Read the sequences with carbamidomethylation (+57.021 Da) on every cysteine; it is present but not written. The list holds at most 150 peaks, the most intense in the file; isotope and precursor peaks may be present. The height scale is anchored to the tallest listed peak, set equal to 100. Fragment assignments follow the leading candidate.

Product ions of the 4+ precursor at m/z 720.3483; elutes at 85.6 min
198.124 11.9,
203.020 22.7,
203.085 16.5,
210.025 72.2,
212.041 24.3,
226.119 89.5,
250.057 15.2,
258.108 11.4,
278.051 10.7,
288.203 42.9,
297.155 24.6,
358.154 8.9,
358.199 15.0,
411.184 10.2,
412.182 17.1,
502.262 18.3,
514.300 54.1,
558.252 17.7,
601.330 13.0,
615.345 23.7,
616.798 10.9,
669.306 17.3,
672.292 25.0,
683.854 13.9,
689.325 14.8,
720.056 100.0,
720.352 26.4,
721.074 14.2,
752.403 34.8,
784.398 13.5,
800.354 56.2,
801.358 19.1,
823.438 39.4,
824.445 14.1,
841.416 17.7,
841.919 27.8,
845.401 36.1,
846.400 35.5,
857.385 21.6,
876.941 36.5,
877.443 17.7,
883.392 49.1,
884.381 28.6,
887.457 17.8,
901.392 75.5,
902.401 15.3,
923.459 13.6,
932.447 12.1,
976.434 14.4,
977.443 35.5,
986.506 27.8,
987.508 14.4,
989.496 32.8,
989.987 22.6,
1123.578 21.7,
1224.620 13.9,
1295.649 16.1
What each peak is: y2 = 288.203; y4 = 514.300; y5 = 615.345; y6 = 752.403; y7 = 823.438; y8 = 986.506; y9 = 1123.578; y10 = 1224.620; y11 = 1295.649; y12^2+ = 683.854; y15^2+ = 841.416; y16^2+ = 876.941; y18^2+ = 989.496; b2 = 203.085; b4 = 411.184; b5 = 558.252; b6 = 672.292; b7 = 800.354; b8 = 901.392; y17-NH3^2+ = 932.447; b8-H2O = 883.392; b8-NH3 = 884.381; precursor^4+ = 720.352; PQ-CO internal = 198.124; PQ internal = 226.119; PQA internal = 297.155; PQAN(deam) internal = 412.182; b7 iso1 = 801.358; y7 iso1 = 824.445; y15^2+ iso1 = 841.919; y16^2+ iso1 = 877.443; b8 iso1 = 902.401; y8 iso1 = 987.508
Candidate peptides:
* MAAHFNQTPQAN(deam)SLAATHYAHTPELR 60%
Measured neutral mass: 2877.364 Da

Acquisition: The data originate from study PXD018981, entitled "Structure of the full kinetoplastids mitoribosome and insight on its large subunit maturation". The study's record names Leishmania tarentolae and Trypanosoma cruzi cruzi. Cleaved with trypsin. Which instrument and fragmentation? Q Exactive and HCD.